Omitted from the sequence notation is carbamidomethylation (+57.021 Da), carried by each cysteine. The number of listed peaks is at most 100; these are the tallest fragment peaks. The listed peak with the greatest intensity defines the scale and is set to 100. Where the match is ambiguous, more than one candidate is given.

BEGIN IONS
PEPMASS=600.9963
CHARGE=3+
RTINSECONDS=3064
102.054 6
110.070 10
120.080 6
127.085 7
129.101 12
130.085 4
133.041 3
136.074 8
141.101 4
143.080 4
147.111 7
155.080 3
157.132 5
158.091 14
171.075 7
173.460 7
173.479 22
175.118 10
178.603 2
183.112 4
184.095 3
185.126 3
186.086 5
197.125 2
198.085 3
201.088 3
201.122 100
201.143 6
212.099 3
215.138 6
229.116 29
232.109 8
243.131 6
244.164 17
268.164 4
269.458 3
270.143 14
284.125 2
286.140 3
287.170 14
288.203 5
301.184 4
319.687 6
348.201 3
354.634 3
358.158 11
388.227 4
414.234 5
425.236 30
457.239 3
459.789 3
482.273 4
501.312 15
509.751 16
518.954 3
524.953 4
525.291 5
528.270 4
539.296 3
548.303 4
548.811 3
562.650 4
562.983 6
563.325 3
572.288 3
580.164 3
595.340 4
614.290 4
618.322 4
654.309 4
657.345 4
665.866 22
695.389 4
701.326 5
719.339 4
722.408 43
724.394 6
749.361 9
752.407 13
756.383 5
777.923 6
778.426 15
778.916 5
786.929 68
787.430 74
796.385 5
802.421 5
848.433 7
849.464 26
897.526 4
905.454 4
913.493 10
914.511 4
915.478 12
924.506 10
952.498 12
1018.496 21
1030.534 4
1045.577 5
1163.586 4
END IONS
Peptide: DLEIERPVPGGHINVR
Assignment confidence: secure
Modifications: none | Chemical formula: C78H129N25O24 | Error: +1.6 ppm | Intensity explained: 60% | Backbone bonds with an ion: 12 of 15 | Residues the ladder does not order: E5-R6, P7-V8, N14-V15
Fragment assignments: 102.054 is Imm-E, 110.070 is Imm-H, 127.085 is int. PG-CO, 155.080 is int. PG, 158.091 is y1-NH3, 175.118 is y1, 197.125 is int. PV, 201.122 is a2, 212.099 is int. PGG, 215.138 is int. LE-CO, 229.116 is b2, 243.131 is int. LE, 319.687 is y5++, 348.201 is y6++, 358.158 is b3, 388.227 is y3, 425.236 is y8++, 501.312 is y4, 524.953 is y14+++, 525.291 is y14+++ isotope, 528.270 is int. EIER, 562.650 is y15+++, 562.983 is y15+++ isotope, 657.345 is y12-NH3++, 665.866 is y12++, 695.389 is y6, 722.408 is y13++, 752.407 is y7, 756.383 is b6, 777.923 is y14-H2O++, 786.929 is y14++, 787.430 is y14++ isotope, 849.464 is y8, 924.506 is a8, 952.498 is b8, 1045.577 is y10, 1163.586 is b11

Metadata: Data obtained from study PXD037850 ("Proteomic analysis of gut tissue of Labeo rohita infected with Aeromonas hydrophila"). Species: Labeo rohita. Proteolysis: trypsin. Tandem mass spectra were obtained on Orbitrap Fusion by means of HCD fragmentation.